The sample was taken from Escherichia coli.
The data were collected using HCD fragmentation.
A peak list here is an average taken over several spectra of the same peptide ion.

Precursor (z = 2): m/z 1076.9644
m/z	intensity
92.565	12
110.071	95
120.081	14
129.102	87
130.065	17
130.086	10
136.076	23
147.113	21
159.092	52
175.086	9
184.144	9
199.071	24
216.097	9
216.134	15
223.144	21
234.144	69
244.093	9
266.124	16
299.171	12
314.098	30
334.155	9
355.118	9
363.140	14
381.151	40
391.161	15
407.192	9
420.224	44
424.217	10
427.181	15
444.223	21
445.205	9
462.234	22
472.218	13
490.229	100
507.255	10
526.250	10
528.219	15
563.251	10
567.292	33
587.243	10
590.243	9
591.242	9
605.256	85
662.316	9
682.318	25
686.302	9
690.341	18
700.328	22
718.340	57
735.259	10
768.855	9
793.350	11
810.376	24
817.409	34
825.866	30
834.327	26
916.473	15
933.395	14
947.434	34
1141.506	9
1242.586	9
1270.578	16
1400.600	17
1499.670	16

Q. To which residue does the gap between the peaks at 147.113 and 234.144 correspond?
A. Delta = 87.031; match: serine (S) (residue mass 87.032).

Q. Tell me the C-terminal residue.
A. Lysine, symbol K.

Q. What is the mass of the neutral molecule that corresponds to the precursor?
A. Take the m/z, subtract 1.00728, multiply what remains by 2, and you get 2151.914 Da.

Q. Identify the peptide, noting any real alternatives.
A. YDM(+15.99)DLVVC(+57.02)GHHQDFWSK (99%)

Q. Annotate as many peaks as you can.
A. 110.071 is imm H, 129.102 is y1-18, 234.144 is y2, 159.092 is imm W, 420.224 is y3, 381.151 is internal HQD, 947.434 is y7, 567.292 is y4, 682.318 is y5, 810.376 is y6, 136.076 is imm Y, 147.113 is y1, 1400.600 is y11, 1499.670 is y12, 391.161 is internal QDF, 216.134 is y2-18, 528.219 is internal HQDF, 120.081 is imm F, 793.350 is y6-17, 130.086 is y1-17, 355.118 is internal C(+57.02)GH, 590.243 is b5-64, 1141.506 is y9

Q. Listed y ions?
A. y1, y2, y3, y4, y5, y6, y7, y9, y11 and y12.

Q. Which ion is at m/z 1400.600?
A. m/z 1400.600 is due to y11, that is, the last 11 residues (VCGHHQDFWSK), charge 1+.

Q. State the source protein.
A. Universal stress protein A (uspA, P0AED0), residues 102 to 118.